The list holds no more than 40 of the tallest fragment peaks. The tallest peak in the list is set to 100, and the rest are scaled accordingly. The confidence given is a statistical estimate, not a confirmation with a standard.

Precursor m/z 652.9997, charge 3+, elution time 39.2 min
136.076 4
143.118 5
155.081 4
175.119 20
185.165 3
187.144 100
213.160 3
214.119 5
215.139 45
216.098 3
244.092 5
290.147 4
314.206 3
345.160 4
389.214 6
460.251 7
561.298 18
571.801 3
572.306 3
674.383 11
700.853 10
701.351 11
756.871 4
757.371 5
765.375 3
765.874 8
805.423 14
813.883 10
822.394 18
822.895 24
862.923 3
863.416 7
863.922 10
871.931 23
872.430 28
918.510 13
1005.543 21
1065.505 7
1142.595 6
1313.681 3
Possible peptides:
1) TLVNESGNHSLMITAVDR | very strong, 99%
Elemental formula: C81H137N25O29S; Matched intensity: 94%; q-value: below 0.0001; Taxon: Diaphorina citri; Observed mass: 1955.977 Da; Stretches of unproven order: T1-L2
Ion assignments: 175.12 (y1), 185.17 (int(LV-CO)), 187.14 (a2), 213.16 (int(LV)), 214.12 (int(VN)), 215.14 (b2), 216.10 (int(NE-CO)), 244.09 (int(NE)), 290.15 (y2), 314.21 (b3), 389.21 (y3), 460.25 (y4), 561.30 (y5), 571.80 (y10 2+), 572.31 (y10 2+ isotope), 674.38 (y6), 700.85 (y13 2+), 701.35 (b7), 756.87 (y14-NH3 2+), 757.37 (y14-NH3 2+ isotope), 765.38 (y14 2+), 805.42 (y7), 813.88 (y15-NH3 2+), 822.39 (y15 2+), 822.90 (y15 2+ isotope), 862.92 (y16-H2O 2+), 863.42 (y16-NH3 2+), 863.92 (y16-NH3 2+ isotope), 871.93 (y16 2+), 872.43 (y16 2+ isotope), 918.51 (y8), 1005.54 (y9), 1142.60 (y10), 1313.68 (y12)

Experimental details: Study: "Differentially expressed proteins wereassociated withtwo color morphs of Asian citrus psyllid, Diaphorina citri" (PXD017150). Sample species: Diaphorina citri. The proteins had been digested by trypsin. Spectra were acquired on Q Exactive.